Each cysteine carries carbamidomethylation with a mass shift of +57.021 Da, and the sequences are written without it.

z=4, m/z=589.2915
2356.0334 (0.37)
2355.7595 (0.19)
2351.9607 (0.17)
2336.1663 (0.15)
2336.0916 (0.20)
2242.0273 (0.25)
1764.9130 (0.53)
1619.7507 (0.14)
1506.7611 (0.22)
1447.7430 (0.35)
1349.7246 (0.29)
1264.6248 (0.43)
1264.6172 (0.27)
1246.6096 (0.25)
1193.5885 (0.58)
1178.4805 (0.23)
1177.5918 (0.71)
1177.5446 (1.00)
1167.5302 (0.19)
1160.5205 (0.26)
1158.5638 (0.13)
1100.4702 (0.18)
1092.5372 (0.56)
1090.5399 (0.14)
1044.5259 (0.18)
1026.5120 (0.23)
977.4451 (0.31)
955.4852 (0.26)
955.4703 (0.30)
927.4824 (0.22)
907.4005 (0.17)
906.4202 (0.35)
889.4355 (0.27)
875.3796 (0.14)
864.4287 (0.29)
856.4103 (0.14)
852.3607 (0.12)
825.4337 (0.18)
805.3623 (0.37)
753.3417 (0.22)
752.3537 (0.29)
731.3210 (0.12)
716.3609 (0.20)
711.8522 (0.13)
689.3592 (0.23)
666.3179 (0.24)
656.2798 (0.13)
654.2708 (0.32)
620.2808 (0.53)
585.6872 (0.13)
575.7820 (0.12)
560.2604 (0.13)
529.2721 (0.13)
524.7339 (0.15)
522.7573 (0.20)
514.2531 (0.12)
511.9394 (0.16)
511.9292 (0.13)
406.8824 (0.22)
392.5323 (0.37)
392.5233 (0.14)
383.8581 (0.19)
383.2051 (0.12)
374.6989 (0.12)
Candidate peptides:
* RREGMEPVHTAIATGQGCEVR: fairly high, 90%
Modifications: only the fixed ones; Theoretical neutral mass: 2353.1379 Da; Share of listed intensity explained: 29%; Cleavages seen: 9 of 20; Taxon: Chryseobacterium nematophagum; Precursor neutral mass: 2353.137 Da; Residues whose order the peaks leave open: R1-P7, G15-Q16, G17-R21
Annotated peaks: y5 at 620.28; b12 2+ at 689.36; b13-NH3 2+ at 716.36; y6-NH3 at 731.32; y7 at 805.36; b7 at 856.41; y8 at 906.42; a8 at 927.48; b8 at 955.49; y9 at 977.45; y10 at 1090.54; b9 at 1092.54; b10 at 1193.59; b11-H2O at 1246.61; b11 at 1264.62

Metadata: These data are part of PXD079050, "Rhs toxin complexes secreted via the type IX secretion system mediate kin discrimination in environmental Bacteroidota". Source species: Chryseobacterium nematophagum. Sample conditions: material: culture supernatant (secreted proteins); time: overnight culture; extract: TCA precipitation. The protease here was trypsin. MS/MS acquired on timsTOF HT.